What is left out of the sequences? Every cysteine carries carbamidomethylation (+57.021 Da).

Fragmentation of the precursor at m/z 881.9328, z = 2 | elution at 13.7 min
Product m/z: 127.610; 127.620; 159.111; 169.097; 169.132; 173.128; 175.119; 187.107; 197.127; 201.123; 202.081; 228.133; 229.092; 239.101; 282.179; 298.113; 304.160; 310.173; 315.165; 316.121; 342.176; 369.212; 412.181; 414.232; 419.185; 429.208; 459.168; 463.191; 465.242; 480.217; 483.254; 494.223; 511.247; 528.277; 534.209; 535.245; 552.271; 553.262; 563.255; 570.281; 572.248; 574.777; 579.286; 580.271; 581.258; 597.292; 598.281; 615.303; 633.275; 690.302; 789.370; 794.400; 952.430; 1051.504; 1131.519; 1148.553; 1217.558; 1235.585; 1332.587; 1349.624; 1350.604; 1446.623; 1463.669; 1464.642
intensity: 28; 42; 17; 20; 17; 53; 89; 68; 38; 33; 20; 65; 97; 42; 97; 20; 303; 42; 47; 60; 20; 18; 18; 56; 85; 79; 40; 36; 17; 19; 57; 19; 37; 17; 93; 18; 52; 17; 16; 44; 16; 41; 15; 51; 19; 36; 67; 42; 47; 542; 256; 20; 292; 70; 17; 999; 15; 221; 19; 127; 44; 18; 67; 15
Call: VSLNNSPVYVGVDDER, high, 99%
Modifications: none
Mass error: -1.3 ppm
Share of listed intensity explained: 87%
Bond coverage: 14 of 15
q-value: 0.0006
Protein: Probable ATP-dependent RNA helicase ddx18 (ddx18, Q54S03)
Location: 317-332
Protein's organism: Dictyostelium discoideum
Annotated peaks: 175.119: y1; 304.160: y2; 419.185: y3; 534.209: y4; 633.275: y5; 690.302: y6; 789.370: y7; 952.430: y8; 1051.504: y9; 1148.553: y10; 574.777: y10^2+; 1235.585: y11; 1349.624: y12; 1463.669: y13; 187.107: b2; 414.232: b4; 528.277: b5; 615.303: b6; 1131.519: y10-NH3; 1217.558: y11-H2O; 1332.587: y12-NH3; 169.097: b2-H2O; 282.179: b3-H2O; 511.247: b5-NH3; 597.292: b6-H2O; 598.281: b6-NH3; 794.400: b8-NH3; 159.111: a2; 169.132: PV-CO internal; 173.128: SL-CO internal; 197.127: PV internal; 201.123: SL internal; 202.081: NS internal; 228.133: LN internal; 229.092: NN internal; 298.113: NNS-H2O internal; 315.165: SLN internal; 316.121: NNS internal; 342.176: LNN internal; 429.208: SLNN internal; 459.168: VDDE internal

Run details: Organisms in this study: Dictyostelium discoideum and Salmonella enterica subsp. enterica serovar Typhimurium str. 14028S. The study asks how the Salmonella Typhimurium effectors SopB and SifA remodel the Salmonella-containing vacuole in the amoeba Dictyostelium discoideum. Fractions enriched in the vacuoles were isolated from amoebae infected with wild-type, sopB or sifA bacteria and analysed by gel-fractionated shotgun proteomics. enzyme=trypsin. The fragmentation method was HCD, and the measurements were made on Q Exactive.